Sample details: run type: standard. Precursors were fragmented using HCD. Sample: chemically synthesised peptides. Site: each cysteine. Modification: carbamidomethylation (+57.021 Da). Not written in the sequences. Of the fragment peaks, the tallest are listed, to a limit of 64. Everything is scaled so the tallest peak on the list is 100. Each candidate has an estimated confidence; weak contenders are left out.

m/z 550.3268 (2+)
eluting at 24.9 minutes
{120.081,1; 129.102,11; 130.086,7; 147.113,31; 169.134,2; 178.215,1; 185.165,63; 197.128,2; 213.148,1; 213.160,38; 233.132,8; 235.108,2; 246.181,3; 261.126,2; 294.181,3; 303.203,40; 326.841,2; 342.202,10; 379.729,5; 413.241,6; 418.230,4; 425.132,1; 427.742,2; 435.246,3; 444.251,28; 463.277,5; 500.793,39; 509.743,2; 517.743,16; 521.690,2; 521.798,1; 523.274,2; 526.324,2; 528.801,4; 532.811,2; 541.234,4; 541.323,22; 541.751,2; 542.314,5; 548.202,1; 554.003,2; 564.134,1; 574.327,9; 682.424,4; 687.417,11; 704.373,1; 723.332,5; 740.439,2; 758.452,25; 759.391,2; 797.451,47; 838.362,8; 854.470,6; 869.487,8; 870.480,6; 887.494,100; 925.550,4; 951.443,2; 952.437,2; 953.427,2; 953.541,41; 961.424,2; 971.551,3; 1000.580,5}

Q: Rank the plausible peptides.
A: VIEALRDGVK, 99%

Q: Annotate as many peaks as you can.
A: 129.102 = y(1)-18, 130.086 = y(1)-17, 147.113 = y(1), 185.165 = a(2), 213.160 = b(2), 246.181 = y(2), 303.203 = y(3), 342.202 = b(3), 379.729 = y(7)^2, 413.241 = b(4), 418.230 = y(4), 427.742 = b(8)^2, 435.246 = y(8)-18^2, 444.251 = y(8)^2, 500.793 = y(9)^2, 526.324 = b(5), 541.323 = precursor-18^2, 574.327 = y(5), 682.424 = b(6), 687.417 = y(6), 740.439 = y(7)-18, 758.452 = y(7), 797.451 = b(7), 854.470 = b(8), 869.487 = y(8)-18, 887.494 = y(8), 925.550 = a(9), 953.541 = b(9), 1000.580 = y(9)